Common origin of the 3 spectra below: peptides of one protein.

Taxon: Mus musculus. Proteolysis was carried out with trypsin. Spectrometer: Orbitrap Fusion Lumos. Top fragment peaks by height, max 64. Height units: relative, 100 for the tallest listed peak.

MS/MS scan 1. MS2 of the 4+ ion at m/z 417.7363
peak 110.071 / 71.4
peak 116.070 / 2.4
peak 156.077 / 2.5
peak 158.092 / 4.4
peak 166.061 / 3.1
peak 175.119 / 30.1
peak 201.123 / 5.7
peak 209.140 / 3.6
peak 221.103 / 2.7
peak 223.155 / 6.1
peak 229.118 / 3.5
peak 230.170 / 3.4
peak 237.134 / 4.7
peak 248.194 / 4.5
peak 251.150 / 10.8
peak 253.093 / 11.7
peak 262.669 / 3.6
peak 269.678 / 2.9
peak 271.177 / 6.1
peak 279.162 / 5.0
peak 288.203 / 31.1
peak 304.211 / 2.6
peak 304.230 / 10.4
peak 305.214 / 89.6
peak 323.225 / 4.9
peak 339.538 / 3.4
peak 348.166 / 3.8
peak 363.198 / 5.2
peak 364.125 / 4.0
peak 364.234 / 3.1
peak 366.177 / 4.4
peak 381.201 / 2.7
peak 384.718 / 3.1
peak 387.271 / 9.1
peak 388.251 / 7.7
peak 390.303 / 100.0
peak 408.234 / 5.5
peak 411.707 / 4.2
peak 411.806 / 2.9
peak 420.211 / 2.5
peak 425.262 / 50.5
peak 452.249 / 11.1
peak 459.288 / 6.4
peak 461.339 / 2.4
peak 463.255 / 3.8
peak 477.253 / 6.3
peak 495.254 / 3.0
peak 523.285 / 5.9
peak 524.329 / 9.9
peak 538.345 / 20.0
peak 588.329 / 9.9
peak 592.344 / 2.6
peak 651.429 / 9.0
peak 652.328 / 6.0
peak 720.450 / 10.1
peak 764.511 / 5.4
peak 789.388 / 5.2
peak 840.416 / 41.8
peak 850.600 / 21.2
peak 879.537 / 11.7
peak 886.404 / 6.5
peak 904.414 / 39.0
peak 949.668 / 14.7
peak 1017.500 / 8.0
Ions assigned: {"y1": 175.12, "y2": 288.20, "y3": 425.26, "y4": 538.35, "y4++": 269.68, "y5": 651.43, "y6": 764.51, "y7": 879.54, "y8+++": 339.54, "b1": 452.25, "b2": 523.29, "b3": 652.33, "b4": 789.39, "b5": 904.41, "b6": 1017.50, "y1-NH3": 158.09, "y2-NH3": 271.18, "y3-NH3": 408.23, "b2-CH4SO": 459.29, "b3-CH4SO": 588.33, "b5-CH4SO": 840.42, "b5-H2O": 886.40, "internal N[Deamidated]L-CO": 201.12, "internal LH-CO": 223.16, "internal N[Deamidated]L": 229.12, "internal LH": 251.15, "internal HN[Deamidated]": 253.09, "internal LLH": 364.23, "internal HN[Deamidated]L": 366.18, "immonium H": 110.07, "whole tag": 305.21}
Interpretation: [TMTpro]-M[Oxidation]AEHN[Deamidated]LLLHLR, high

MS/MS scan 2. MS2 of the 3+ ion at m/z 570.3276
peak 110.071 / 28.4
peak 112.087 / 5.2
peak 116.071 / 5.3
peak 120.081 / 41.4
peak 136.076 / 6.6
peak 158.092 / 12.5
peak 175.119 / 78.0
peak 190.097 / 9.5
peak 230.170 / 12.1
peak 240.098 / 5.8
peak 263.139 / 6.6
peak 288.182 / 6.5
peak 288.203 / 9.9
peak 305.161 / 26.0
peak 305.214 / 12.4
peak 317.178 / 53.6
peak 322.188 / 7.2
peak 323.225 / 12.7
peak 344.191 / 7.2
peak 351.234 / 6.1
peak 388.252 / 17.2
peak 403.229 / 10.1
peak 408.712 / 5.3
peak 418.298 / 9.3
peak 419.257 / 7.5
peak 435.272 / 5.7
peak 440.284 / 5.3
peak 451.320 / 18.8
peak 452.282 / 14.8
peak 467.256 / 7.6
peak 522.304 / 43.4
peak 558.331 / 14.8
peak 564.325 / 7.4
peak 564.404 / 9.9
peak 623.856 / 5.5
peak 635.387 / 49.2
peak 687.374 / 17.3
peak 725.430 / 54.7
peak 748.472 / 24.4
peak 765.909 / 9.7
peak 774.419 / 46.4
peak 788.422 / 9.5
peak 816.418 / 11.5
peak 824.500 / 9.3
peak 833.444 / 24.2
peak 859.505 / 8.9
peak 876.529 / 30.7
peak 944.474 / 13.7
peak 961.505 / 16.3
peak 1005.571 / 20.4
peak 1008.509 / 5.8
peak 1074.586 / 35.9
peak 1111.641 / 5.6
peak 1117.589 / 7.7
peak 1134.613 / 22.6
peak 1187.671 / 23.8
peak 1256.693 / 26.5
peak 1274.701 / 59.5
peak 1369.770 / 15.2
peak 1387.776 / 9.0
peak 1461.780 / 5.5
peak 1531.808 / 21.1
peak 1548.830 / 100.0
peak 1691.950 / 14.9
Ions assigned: {"y1": 175.12, "y2": 322.19, "y3": 435.27, "y4": 522.30, "y5": 635.39, "y6": 748.47, "y7": 876.53, "y8": 1005.57, "y9": 1134.61, "b1": 419.26, "b2++": 288.18, "b4": 833.44, "b5": 961.51, "b6": 1074.59, "b7": 1187.67, "b8": 1274.70, "b9": 1387.78, "y1-NH3": 158.09, "y2-NH3": 305.16, "y7-NH3": 859.51, "y9-NH3": 1117.59, "b2-NH3": 558.33, "b3-NH3": 687.37, "b3-NH3++": 344.19, "b4-NH3": 816.42, "b4-NH3++": 408.71, "b5-NH3": 944.47, "b8-H2O": 1256.69, "b9-H2O": 1369.77, "prec-H2O+++": 564.33, "immonium R-NH3": 112.09, "immonium F": 120.08, "whole tag": 305.21}
Interpretation: [TMTpro]-NREEQIISLFR, high

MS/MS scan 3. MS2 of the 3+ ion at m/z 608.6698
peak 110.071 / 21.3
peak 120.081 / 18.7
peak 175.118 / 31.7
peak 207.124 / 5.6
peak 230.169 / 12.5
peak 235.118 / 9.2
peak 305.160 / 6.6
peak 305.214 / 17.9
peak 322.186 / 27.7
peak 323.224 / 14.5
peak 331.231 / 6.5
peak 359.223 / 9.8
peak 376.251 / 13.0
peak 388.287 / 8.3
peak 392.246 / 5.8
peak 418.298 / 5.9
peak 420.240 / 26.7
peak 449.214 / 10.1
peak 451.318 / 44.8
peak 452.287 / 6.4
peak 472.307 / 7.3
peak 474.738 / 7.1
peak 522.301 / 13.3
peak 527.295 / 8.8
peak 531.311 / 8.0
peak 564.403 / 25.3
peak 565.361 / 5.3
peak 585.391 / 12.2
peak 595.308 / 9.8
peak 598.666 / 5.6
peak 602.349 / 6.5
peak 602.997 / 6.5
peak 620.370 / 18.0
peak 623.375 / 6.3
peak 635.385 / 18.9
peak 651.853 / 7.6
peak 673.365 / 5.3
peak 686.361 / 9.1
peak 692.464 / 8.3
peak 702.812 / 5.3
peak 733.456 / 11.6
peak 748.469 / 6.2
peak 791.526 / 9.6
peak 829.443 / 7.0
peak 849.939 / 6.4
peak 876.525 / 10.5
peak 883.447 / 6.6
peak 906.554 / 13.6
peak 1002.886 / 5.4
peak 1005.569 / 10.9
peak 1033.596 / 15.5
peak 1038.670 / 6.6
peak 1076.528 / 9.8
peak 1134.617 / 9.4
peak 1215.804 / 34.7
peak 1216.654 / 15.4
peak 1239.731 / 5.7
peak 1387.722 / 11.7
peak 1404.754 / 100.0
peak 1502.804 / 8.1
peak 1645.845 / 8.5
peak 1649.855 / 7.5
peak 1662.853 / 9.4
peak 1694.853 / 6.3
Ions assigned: {"y1": 175.12, "y2": 322.19, "y4": 522.30, "y5": 635.39, "y6": 748.47, "y7": 876.53, "y8": 1005.57, "y9": 1134.62, "y11": 1404.75, "b1": 420.24, "b5++": 474.74, "b6": 1076.53, "b7++": 595.31, "b8++": 651.85, "b10": 1502.80, "y2-NH3": 305.16, "y11-NH3": 1387.72, "b9-H2O++": 686.36, "a1": 392.25, "prec-NH3+++": 603.00, "immonium F": 120.08, "whole tag": 305.21}
Interpretation: [TMTpro]-N[Deamidated]NREEQIISLFR, high

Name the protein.
Endoribonuclease LACTB2 (Lactb2, Q99KR3).

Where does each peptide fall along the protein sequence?
NNREEQIISLFR (218-229), NREEQIISLFR (219-229), MAEHNLLLHLR (256-266).

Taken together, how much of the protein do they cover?
The covered part amounts to 23 of 288 residues (8%).